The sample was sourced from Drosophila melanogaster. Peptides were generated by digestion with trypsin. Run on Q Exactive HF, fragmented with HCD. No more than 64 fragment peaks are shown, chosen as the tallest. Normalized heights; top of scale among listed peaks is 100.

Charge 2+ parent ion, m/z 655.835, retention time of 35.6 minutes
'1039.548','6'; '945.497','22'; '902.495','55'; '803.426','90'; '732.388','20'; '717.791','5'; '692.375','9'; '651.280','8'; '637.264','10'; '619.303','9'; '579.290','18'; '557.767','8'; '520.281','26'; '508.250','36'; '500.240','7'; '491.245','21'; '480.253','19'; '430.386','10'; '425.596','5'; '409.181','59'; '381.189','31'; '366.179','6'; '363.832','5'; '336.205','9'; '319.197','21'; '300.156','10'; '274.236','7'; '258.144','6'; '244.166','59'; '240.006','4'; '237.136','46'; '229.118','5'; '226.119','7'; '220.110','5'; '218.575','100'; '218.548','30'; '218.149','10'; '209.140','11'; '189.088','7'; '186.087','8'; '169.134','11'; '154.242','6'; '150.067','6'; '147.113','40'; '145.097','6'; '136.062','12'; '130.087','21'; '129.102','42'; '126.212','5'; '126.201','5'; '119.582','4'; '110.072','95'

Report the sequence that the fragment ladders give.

Since the precursor at m/z 655.835 has charge 2+, its neutral mass is 1309.655 Da.

Reading the y ions from the C-terminus, with water plus a proton (19.018) as the start:
y1 147.113: +128.095 = K
y2 218.149: +71.036 = A
y3 319.197: +101.048 = T
y5 491.245: +172.048 = a gap, perhaps D + G
y6 619.303: +128.058 = Q
y7 732.388: +113.085 = L/I
y8 803.426: +71.038 = A
y9 902.495: +99.069 = V
y10 1039.548: +137.053 = H
Taking the last y ion from MH+ leaves 271.11 = a gap, perhaps D + R

b series read N-terminus first; origin at a proton (1.007):
b(n) 409.181: +408.174 = residues left unassigned
b(n) 508.250: +99.069 = V
b(n) 579.290: +71.040 = A
b(n) 692.375: +113.085 = L/I

Result: [271.11]HVALQ[172.048]TAK, incomplete where a mass is shown. Read L as L or I.

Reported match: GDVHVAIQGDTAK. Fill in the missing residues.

271.11 = GDV (calculated 271.117)
172.048 = GD (calculated 172.048)
Its calculated mass is 1309.663 Da, and the precursor gives 1309.655.

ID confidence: 0.90
Marked peaks: Imm-H (110.072); y1-H2O (129.102); y1-NH3 (130.087); y1 (147.113); QG internal (186.087); VH-CO internal (209.140); y2 (218.149); VH internal (237.136); y3 (319.197); VHV internal (336.205); a4 (381.189); b4 (409.181); a5 (480.253); y5 (491.245); b5 (508.250); y10++ (520.281); b6 (579.290); y6 (619.303); b7 (692.375); y7 (732.388); y8 (803.426); y9 (902.495); y10 (1039.548)